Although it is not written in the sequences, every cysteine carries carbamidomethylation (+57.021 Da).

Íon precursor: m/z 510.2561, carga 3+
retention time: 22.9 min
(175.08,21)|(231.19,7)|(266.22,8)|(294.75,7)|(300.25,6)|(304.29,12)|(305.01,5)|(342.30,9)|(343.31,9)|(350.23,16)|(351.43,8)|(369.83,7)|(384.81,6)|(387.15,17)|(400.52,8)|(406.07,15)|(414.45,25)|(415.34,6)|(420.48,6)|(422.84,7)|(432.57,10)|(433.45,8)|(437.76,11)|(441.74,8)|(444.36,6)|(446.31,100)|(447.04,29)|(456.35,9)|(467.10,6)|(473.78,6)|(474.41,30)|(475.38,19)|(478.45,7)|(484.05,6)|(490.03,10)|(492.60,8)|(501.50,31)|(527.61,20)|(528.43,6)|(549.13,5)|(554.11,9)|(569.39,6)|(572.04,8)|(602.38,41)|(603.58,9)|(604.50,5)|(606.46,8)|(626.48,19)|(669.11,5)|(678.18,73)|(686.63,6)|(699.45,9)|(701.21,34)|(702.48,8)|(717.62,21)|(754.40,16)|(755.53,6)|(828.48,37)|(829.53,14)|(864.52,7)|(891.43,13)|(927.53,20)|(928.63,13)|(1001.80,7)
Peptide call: RGEGQNGEVKSPDR
Estimated probability: 0.99
Formula: C60H101N23O24
Intensity explained: 42%
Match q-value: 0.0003
Annotated peaks:
175.08: y1
387.15: y3
474.41: y4
602.38: y5
701.21: y6
444.36: y8++
501.50: y9++
343.31: b3
699.45: b7
350.23: b7++
828.48: b8
927.53: b9
572.04: b11++
678.18: b13++
603.58: y5 isotope
829.53: b8 isotope
928.63: b9 isotope

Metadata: Bacteroid proteomes of near isogenic Rhizobium leguminosarum strains were compared between pea nodules (bv. viciae A34) and common bean nodules (bv. phaseoli 4292). Absolute protein abundance was measured with a Hi3 spike-in standard, using three biological replicates each run three times. Bacteroids purified from nodules, proteins acetone-precipitated, reduced, alkylated, digested with trypsin/Lys-C, spiked with Hi3 Phos B standard; nanoACQUITY UPLC 100 min gradient, LTQ-Orbitrap. Sample details: material: root nodule bacteroids. Digested with trypsin. MS instrument: LTQ Orbitrap | fragmentation: CID. Fragment masses are of low resolution, good to about 0.5 m/z.